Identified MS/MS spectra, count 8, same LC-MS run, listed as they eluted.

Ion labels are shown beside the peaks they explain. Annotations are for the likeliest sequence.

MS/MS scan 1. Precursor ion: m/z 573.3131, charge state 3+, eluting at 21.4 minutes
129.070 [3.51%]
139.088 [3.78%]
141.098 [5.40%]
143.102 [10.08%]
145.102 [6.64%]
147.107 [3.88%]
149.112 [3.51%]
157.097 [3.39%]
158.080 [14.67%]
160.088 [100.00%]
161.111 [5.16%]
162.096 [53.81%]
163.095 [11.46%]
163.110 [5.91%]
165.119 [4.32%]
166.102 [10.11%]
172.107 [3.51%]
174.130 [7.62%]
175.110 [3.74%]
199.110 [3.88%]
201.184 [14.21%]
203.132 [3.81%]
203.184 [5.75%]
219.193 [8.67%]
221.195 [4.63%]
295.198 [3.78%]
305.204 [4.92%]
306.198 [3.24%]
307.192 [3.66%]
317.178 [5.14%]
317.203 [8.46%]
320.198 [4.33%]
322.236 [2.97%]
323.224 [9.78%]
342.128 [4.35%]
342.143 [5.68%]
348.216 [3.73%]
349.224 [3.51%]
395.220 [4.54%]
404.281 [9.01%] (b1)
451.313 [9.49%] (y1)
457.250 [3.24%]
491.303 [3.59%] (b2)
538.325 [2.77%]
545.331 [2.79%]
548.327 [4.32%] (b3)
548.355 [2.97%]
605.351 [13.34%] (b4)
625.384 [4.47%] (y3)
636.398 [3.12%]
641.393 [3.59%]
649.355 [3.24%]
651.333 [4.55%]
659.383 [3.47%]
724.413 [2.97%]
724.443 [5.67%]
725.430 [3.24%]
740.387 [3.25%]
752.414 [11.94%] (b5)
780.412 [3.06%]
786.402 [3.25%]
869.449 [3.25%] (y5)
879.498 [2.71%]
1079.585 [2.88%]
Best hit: [+304.2054]-VSGGFPEDSSK[+304.2054]
Estimated confidence: 0.90
Mass error: +1.8 ppm; Cleavages seen: 8 of 10; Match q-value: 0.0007; Source protein: Syntaxin-7 (Stx7, O70439); Organism: Mus musculus

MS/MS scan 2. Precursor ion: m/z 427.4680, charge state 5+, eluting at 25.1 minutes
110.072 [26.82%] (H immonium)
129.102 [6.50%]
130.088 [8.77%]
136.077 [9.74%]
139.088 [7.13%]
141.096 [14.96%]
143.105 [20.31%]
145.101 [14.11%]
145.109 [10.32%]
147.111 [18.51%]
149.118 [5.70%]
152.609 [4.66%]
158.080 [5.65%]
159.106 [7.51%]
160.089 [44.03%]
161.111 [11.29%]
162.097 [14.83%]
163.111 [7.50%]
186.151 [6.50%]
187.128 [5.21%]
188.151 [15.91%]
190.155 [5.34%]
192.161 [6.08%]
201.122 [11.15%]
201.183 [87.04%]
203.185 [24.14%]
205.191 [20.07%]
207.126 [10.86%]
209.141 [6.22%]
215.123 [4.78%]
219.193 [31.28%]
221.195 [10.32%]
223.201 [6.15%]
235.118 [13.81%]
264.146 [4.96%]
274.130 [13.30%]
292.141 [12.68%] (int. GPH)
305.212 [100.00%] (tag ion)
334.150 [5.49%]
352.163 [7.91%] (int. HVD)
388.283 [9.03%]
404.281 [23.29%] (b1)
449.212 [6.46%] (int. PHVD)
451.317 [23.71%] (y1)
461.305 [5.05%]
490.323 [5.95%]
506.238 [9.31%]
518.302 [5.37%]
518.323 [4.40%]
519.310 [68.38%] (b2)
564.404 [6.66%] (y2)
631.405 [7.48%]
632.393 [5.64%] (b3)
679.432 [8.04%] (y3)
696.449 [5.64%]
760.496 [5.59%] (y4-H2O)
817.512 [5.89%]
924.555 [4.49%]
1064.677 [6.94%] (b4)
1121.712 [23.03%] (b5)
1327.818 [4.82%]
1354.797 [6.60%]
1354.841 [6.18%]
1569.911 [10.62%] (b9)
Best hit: [+304.2054]-VDLK[+304.2054]GPHVDLK[+304.2054]
Estimated confidence: 0.99
Mass error: -2.3 ppm; Cleavages seen: 8 of 10; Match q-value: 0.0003; Source protein: AHNAK nucleoprotein 2 (Ahnak2, A0A7N9VR94); Organism: Mus musculus

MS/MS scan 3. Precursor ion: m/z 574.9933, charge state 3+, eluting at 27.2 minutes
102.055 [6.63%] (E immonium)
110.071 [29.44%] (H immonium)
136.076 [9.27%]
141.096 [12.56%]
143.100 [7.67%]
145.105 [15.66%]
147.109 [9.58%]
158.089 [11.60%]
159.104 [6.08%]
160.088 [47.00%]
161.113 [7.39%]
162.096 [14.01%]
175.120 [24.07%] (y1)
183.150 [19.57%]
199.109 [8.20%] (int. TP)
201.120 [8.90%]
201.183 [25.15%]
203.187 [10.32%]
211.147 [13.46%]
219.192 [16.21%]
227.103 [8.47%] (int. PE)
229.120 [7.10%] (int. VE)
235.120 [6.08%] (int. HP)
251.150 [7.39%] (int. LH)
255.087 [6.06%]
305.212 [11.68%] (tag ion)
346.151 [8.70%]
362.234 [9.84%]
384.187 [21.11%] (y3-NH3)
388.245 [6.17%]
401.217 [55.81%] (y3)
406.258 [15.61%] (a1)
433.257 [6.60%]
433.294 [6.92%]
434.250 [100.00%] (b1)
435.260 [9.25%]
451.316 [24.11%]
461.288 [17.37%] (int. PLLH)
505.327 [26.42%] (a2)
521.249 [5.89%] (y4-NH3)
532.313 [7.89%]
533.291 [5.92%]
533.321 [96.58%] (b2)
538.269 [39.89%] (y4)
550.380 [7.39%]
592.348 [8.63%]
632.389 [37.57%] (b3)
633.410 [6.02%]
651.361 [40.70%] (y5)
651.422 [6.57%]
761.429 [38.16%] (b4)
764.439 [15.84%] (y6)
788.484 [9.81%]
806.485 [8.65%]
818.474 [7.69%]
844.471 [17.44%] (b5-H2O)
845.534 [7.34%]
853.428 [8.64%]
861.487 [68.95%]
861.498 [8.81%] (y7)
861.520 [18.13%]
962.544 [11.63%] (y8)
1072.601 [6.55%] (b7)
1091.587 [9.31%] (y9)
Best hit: [+304.2054]-EVVETPLLHPER
Estimated confidence: 0.99
Mass error: -2.2 ppm; Cleavages seen: 10 of 11; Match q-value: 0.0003; Source protein: 26S proteasome regulatory subunit 7 (Psmc2, P46471); Organism: Mus musculus

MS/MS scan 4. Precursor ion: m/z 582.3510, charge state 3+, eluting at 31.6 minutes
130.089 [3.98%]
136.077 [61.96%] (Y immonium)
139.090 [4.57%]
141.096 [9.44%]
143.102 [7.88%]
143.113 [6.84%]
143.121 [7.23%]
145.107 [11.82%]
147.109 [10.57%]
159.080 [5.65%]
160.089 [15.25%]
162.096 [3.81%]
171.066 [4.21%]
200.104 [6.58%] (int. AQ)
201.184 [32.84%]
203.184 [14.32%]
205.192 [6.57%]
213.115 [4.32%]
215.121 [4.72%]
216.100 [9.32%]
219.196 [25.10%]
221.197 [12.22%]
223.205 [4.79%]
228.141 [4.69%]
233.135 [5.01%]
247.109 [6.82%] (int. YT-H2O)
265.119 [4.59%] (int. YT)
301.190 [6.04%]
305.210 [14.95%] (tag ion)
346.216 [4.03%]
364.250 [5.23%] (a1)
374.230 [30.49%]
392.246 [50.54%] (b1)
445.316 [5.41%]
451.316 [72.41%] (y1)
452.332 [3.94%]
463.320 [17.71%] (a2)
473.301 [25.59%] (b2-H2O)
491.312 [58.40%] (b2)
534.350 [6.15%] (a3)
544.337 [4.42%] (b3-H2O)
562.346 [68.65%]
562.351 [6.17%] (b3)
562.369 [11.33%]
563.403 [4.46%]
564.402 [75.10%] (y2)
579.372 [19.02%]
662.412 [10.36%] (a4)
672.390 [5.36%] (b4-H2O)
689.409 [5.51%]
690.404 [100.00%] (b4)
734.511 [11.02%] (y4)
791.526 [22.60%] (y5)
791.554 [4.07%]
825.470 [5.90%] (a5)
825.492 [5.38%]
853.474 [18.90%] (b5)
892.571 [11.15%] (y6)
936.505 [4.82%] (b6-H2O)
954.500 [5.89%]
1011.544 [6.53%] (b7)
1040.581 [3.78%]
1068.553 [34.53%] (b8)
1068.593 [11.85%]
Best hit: [+304.2054]-SVAQYTGGIIK[+304.2054]
Estimated confidence: 0.99
Mass error: -1.9 ppm; Cleavages seen: 10 of 10; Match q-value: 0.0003; Source protein: Mitochondrial-processing peptidase subunit alpha (Pmpca, Q9DC61); Organism: Mus musculus

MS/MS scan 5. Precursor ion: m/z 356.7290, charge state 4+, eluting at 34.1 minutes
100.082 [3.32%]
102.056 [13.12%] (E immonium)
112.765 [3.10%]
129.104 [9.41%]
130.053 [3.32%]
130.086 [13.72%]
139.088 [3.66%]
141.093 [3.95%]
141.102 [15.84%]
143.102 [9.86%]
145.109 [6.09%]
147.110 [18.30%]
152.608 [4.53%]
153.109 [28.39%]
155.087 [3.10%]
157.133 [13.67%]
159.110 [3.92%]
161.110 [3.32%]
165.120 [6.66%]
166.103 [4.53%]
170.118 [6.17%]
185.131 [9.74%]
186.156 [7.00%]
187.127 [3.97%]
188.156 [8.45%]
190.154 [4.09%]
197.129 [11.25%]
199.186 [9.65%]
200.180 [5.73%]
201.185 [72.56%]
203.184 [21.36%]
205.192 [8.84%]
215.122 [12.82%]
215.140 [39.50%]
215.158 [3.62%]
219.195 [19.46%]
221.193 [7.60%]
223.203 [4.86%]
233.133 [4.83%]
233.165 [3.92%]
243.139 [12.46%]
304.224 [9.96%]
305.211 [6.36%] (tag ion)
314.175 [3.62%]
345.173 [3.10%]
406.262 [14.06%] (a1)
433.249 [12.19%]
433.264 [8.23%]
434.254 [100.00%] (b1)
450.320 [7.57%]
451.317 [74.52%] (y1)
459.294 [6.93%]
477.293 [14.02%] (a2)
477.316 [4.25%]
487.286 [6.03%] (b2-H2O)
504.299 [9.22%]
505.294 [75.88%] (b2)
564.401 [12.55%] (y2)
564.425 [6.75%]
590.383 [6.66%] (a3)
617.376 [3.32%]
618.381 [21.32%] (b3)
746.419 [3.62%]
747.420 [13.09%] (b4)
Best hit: [+304.2054]-EALELLK[+304.2054]
Estimated confidence: 0.85
Mass error: -2.7 ppm; Cleavages seen: 6 of 6; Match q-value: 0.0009

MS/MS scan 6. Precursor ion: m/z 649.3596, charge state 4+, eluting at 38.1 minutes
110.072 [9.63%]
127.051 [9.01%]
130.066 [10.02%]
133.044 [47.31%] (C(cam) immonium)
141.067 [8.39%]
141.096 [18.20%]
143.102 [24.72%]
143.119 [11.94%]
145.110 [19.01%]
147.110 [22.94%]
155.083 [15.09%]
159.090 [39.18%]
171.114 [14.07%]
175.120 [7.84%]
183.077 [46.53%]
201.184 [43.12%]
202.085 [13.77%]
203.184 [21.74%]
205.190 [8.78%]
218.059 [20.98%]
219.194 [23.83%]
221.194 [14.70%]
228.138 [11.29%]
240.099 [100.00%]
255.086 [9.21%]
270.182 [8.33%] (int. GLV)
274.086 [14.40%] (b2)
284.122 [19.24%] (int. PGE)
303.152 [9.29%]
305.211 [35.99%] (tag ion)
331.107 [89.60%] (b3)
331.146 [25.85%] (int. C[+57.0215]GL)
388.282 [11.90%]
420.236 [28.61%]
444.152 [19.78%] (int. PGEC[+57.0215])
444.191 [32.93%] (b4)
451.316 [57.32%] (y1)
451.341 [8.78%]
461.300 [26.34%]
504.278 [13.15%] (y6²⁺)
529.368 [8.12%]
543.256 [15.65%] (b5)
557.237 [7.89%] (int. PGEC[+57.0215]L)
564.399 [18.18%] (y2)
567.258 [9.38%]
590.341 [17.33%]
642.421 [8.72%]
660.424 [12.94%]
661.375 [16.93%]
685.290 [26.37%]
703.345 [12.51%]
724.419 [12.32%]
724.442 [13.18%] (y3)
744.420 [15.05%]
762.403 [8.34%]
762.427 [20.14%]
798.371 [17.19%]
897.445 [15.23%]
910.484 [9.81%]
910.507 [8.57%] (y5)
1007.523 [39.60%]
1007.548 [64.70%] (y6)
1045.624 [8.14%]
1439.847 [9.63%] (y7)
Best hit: [+42.0106]-AC[+57.0215]GLVASNLNLK[+304.2054]PGEC[+57.0215]LK[+304.2054]
Estimated confidence: 0.99
Mass error: -3.4 ppm; Cleavages seen: 10 of 17; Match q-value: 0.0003; Source protein: Galectin-1 (Lgals1, P16045); Organism: Mus musculus

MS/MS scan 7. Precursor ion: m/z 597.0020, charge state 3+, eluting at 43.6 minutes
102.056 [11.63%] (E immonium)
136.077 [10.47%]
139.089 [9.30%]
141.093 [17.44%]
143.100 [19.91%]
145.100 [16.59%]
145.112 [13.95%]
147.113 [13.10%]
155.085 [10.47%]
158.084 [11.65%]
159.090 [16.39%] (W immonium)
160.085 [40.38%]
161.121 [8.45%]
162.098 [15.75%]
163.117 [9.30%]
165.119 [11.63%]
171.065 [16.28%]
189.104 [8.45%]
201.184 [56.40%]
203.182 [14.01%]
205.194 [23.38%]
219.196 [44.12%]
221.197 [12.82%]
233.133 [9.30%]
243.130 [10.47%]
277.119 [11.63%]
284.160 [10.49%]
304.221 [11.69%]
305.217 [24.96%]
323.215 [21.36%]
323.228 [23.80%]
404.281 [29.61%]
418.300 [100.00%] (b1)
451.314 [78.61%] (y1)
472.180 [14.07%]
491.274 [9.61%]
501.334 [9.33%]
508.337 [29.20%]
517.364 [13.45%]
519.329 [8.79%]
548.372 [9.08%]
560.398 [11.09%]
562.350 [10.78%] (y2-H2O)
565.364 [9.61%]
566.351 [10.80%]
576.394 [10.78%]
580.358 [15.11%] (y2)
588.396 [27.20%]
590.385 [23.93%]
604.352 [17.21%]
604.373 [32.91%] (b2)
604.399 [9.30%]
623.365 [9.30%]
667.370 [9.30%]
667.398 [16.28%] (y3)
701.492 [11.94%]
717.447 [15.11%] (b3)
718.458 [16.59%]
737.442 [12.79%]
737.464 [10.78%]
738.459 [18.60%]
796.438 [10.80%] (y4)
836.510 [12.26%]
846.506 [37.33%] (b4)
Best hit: [+304.2054]-LWIEFESEK[+304.2054]
Estimated confidence: 0.99
Mass error: -4.3 ppm; Cleavages seen: 8 of 8; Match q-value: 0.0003; Source protein: E3 ubiquitin-protein ligase NEDD4-like (Nedd4l, Q8CFI0); Organism: Mus musculus

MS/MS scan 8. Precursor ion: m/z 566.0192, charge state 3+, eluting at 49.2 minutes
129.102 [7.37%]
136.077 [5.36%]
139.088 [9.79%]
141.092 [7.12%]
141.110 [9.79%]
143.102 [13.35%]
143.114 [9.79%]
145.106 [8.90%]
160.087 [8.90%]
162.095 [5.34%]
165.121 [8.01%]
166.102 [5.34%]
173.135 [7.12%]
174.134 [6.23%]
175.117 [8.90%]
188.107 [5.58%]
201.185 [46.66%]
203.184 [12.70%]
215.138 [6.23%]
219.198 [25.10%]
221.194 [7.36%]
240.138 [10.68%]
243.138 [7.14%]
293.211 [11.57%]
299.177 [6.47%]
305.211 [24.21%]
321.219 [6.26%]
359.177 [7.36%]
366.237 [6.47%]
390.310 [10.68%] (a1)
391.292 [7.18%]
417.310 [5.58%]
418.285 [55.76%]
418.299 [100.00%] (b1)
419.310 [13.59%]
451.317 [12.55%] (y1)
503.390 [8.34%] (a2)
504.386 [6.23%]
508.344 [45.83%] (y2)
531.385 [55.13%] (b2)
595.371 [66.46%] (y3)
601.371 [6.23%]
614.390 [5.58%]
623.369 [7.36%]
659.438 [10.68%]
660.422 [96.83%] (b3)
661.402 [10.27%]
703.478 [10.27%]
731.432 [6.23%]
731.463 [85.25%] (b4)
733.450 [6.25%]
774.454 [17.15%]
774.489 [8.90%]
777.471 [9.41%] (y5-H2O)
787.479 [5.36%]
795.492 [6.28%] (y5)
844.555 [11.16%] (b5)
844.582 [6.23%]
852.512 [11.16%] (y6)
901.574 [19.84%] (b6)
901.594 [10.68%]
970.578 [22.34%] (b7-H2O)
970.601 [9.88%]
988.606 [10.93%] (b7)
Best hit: [+304.2054]-LLEAIGSLSGK[+304.2054]
Estimated confidence: 0.99
Mass error: -2.0 ppm; Cleavages seen: 10 of 10; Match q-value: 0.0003; Source protein: U3 small nucleolar RNA-associated protein 14 homolog A (Utp14a, Q640M1); Organism: Mus musculus

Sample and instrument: The biological source of the sample is Mus musculus. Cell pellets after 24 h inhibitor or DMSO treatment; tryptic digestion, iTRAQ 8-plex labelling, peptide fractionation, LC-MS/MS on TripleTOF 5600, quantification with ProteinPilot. Sample details: material: cultured fibroblast cells; time: 24 h treatment; medium: DMEM with 10% fetal bovine serum; mixed in run: normal NIH-3T3 and Ras-transformed NIH-3T3 cells treated with vehicle (DMSO), geldanamycin, PU-H71 or pochoxime A. The protease here was trypsin. MS used: TripleTOF 5600.